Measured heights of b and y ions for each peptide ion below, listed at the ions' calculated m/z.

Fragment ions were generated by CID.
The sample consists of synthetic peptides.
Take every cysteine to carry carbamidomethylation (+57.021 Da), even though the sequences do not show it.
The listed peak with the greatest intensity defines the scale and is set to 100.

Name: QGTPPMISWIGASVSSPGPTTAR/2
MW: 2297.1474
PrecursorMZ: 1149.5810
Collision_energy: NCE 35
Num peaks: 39
347.204 1 y3
448.251 1 y4
481.241 1 b5
530.275 1 y11++
545.304 2 y5
594.304 2 y13++
602.326 2 y6
612.281 1 b6
699.378 26 y7
725.365 4 b7
743.886 1 y15++
786.410 14 y8
787.402 1 y16++
812.397 4 b8
873.442 20 y9
909.464 1 y18++
957.991 3 y19++
972.511 9 y10
998.476 8 b9
1006.517 100 y20++
1059.543 14 y11
1085.552 11 y22++
1111.560 8 b10
1130.580 9 y12
1168.582 4 b11
1187.601 34 y13
1239.619 2 b12
1300.686 15 y14
1326.651 4 b13
1425.719 3 b14
1486.765 12 y15
1512.752 3 b15
1573.797 26 y16
1599.784 5 b16
1686.881 5 y17
1696.836 1 b17
1753.858 1 b18
1914.974 2 y19
1951.958 1 b20

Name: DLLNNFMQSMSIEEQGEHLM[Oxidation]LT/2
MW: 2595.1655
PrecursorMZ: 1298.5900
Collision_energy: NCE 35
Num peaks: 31
493.269 17 y4
701.830 3 y12++
717.357 11 b6
759.371 3 y6
767.350 4 y13++
816.392 7 y7
848.397 9 b7
944.451 5 y8
976.456 12 b8
1013.950 3 y17++
1052.459 16 b18++
1063.488 20 b9
1073.493 19 y9
1109.001 4 b19++
1127.993 25 y19++
1182.519 39 b20++
1184.535 49 y20++
1194.528 7 b10
1202.536 70 y10
1239.061 100 b21++
1281.560 33 b11
1315.620 12 y11
1402.652 51 y12
1523.687 12 b13
1533.692 11 y13
1620.724 28 y14
1652.729 4 b14
1748.783 23 y15
1780.788 7 b15
1837.810 5 b16
1879.823 33 y16

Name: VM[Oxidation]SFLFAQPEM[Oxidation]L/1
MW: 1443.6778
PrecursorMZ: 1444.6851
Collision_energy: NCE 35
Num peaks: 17
408.180 1 y3
481.212 1 b4
505.233 19 y4
594.296 3 b5
633.291 16 y5
704.328 10 y6
741.364 7 b6
812.401 9 b7
851.397 13 y7
940.460 100 b8
964.481 9 y8
1037.512 1 b9
1111.549 3 y9
1166.555 7 b10
1198.581 8 y10
1313.590 24 b11
1345.617 1 y11

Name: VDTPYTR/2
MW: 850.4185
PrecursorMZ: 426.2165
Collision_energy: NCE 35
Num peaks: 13
175.119 6 y1
215.103 45 b2
268.645 4 y4++
276.167 4 y2
316.150 55 b3
319.169 59 y5++
413.203 1 b4
439.230 4 y3
536.283 91 y4
576.266 4 b5
637.330 100 y5
677.314 2 b6
752.357 8 y6

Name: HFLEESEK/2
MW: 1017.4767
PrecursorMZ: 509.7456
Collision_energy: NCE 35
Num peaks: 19
147.113 2 y1
264.134 1 b4++
276.155 2 y2
285.135 57 b2
311.140 1 y5++
363.187 18 y3
367.682 1 y6++
372.172 1 b6++
398.219 4 b3
436.693 1 b7++
441.216 2 y7++
492.230 19 y4
527.261 8 b4
621.273 13 y5
656.304 16 b5
734.357 100 y6
743.336 5 b6
872.378 15 b7
881.425 64 y7

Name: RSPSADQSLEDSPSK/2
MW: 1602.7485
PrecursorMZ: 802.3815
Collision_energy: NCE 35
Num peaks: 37
234.145 2 y2
244.140 2 b2
331.198 18 y3
341.193 1 b3
388.195 1 y7++
415.194 1 b8++
418.230 50 y4
428.225 1 b4
471.736 2 b9++
499.262 5 b5
533.257 12 y5
536.257 1 b10++
593.770 1 b11++
614.289 60 b6
632.289 1 y12++
637.286 1 b12++
662.299 7 y6
680.815 1 y13++
685.813 1 b13++
724.331 1 y14++
729.329 1 b14++
742.348 8 b7
775.383 5 y7
829.380 5 b8
862.415 6 y8
942.464 12 b9
990.474 23 y9
1071.506 25 b10
1105.501 3 y10
1176.538 2 y11
1186.533 100 b11
1263.570 1 y12
1273.566 29 b12
1360.623 6 y13
1370.618 1 b13
1447.655 3 y14
1457.650 4 b14

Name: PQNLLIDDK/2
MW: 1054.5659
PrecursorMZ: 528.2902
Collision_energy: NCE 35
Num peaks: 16
226.119 34 b2
262.140 77 y2
340.162 15 b3
377.167 33 y3
415.735 1 y7++
453.246 21 b4
479.764 5 y8++
490.251 26 y4
566.330 19 b5
603.335 31 y5
679.414 19 b6
716.419 17 y6
794.441 80 b7
830.462 100 y7
909.468 13 b8
958.520 15 y8